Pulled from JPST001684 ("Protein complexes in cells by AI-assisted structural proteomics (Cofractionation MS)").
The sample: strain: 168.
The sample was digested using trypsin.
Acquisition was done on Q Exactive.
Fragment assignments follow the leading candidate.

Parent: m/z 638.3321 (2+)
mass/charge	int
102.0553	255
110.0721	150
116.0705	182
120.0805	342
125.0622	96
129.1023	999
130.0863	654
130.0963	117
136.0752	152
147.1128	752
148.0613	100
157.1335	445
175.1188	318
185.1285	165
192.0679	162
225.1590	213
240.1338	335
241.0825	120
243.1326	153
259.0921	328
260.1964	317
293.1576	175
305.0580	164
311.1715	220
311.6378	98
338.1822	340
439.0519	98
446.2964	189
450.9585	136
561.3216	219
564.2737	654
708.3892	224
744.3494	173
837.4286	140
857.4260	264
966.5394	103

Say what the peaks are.
102.0553	E immonium
120.0805	F immonium
129.1023	y1-H2O
130.0863	y1-NH3
147.1128	y1
240.1338	b2
260.1964	y2
293.1576	b3-H2O
311.1715	b3
446.2964	y4
561.3216	y5
708.3892	y6
837.4286	y7

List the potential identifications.
(pyro)-QKAQEFDSVIK
Confidence: 0.99

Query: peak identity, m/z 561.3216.
You are looking at y5 at m/z 561.3216, which corresponds to the last 5 residues (DSVIK), charge 1+.

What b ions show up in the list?
b2 and b3.